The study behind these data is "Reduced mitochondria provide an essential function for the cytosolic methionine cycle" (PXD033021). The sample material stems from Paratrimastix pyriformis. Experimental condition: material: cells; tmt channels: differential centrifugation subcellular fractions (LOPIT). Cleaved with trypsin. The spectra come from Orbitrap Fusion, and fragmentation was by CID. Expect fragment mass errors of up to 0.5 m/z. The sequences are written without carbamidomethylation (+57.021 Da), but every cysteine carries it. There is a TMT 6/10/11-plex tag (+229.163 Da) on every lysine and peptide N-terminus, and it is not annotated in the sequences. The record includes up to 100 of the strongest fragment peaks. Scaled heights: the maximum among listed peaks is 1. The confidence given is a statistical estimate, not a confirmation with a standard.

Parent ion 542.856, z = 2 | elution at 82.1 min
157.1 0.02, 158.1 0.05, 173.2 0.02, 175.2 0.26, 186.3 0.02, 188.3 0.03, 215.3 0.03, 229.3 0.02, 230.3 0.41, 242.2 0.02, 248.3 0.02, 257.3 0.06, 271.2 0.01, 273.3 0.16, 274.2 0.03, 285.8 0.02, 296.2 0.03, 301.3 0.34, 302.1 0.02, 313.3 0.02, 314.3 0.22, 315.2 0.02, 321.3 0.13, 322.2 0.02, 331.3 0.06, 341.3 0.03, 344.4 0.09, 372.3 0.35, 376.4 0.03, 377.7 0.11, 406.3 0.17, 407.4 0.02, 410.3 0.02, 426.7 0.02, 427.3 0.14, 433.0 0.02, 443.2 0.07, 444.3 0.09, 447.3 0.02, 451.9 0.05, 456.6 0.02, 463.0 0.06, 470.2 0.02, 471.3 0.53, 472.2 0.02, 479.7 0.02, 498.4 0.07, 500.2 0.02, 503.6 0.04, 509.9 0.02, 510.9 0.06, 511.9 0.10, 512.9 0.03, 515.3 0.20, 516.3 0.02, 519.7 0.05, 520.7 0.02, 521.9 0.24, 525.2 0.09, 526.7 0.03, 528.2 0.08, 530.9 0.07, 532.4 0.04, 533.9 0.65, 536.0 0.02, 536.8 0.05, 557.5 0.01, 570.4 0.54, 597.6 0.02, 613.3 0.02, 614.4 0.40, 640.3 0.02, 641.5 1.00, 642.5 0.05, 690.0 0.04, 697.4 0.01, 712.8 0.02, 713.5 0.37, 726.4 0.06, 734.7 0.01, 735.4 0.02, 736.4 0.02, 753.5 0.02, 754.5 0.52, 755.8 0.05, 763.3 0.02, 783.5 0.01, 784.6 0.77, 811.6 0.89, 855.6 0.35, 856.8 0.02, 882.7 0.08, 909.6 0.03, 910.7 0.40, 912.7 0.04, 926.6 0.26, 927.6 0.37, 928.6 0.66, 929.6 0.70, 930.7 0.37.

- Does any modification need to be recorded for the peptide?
  No, none to report.

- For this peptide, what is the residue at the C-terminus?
  The residue is arginine (R).

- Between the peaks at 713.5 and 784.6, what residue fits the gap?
  Gap 71.1: alanine (A), residue mass 71.0.

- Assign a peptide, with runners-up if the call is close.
  AAVVALGVR
Est. probability: 99%

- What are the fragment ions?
  b5 (641.5), b7 (811.6), y8 (784.6), precursor-H2O²⁺ (533.9), b4 (570.4), b3 (471.3), b6 (754.5), b8 (910.7), y6 (614.4), y7 (713.5), b2 (372.3), b1 (301.3), y1 (175.2), y3-NH3 (314.3), y5 (515.3), a1 (273.3), y4-NH3 (427.3), y4 (444.3), a2 (344.4), a8 (882.7), y5-NH3 (498.4), y2-NH3 (257.3), y3 (331.3), y1-NH3 (158.1), b5 13C (642.5), y2 (274.2), b3 13C (472.2), y5 13C (516.3)

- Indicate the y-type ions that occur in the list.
  y1, y2, y3, y4, y5, y6, y7 and y8.